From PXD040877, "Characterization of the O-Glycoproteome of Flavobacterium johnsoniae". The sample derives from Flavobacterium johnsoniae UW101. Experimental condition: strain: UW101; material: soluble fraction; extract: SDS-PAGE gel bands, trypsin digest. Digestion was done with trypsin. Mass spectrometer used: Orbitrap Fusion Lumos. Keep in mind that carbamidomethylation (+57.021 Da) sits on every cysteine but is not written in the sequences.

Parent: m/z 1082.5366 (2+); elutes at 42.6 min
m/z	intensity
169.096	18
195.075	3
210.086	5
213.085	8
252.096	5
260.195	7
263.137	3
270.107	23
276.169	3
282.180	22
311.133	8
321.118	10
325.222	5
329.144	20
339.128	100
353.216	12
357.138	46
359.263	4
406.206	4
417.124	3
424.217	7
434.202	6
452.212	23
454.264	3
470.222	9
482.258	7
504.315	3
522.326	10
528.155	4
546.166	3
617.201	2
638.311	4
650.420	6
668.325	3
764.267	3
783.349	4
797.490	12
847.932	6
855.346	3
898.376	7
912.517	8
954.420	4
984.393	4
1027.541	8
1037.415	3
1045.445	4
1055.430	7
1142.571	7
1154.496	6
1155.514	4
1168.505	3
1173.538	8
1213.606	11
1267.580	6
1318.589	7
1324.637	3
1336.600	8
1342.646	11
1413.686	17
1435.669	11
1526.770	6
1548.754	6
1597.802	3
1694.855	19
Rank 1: [Delta:H(2)C(2)]-EGGSLPALAEADDDFKYVLK
P(correct): 0.90
Next best: n/a
Mods: an acetaldehyde adduct on the N-terminus
Theoretical neutral mass: 2163.0736 Da
Matched intensity: 74%
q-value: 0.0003
Protein: HipA-like kinase domain-containing protein (Fjoh_2564, A5FGT1)
Protein's organism: Flavobacterium johnsoniae
Fragment matches: 169.096: PA internal | 195.075: b2-H2O | 213.085: b2 | 252.096: b3-H2O | 260.195: y2 | 263.137: YV internal | 270.107: b3 | 276.169: FK internal | 282.180: LPA internal | 329.144: a4 | 339.128: b4-H2O | 353.216: PALA internal | 357.138: b4 | 359.263: y3 | 417.124: ADDD internal | 452.212: b5-H2O | 470.222: b5 | 482.258: PALAE internal | 504.315: y4-H2O | 522.326: y4 | 638.311: b7 | 650.420: y5 | 797.490: y6 | 847.932: y15^2 | 912.517: y7 | 1027.541: y8 | 1142.571: y9 | 1213.606: y10 | 1324.637: y11-H2O | 1342.646: y11 | 1413.686: y12 | 1526.770: y13 | 1597.802: y14 | 1694.855: y15